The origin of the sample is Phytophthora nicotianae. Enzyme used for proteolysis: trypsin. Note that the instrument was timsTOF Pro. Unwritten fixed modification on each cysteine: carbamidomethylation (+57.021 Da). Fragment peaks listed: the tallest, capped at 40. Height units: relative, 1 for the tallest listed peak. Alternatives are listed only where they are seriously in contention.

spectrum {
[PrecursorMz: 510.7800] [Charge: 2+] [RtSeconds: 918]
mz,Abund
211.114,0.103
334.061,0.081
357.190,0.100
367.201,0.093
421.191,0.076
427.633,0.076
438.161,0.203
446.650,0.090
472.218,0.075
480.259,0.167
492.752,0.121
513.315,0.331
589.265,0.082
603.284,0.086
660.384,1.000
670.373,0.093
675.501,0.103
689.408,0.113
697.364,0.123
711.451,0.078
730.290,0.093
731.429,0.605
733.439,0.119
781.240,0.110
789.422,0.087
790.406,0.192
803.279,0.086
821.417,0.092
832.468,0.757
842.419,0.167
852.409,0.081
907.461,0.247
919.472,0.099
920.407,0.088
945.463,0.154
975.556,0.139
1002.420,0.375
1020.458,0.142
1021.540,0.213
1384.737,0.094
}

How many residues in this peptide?
Residue count: 9.

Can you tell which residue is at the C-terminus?
Arginine, i.e. R.

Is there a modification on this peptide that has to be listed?
No modification to report.

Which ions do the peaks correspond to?
513.315 y4, 660.384 y5 +F, 731.429 y6 +A, 832.468 y7 +T

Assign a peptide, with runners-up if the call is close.
1. TSTAFQPIR 99%

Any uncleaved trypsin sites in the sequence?
No missed sites.

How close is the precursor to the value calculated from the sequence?
With a calculated m/z of 510.7773, the error comes to +5.3 ppm.

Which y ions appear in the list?
y4, y5, y6 and y7.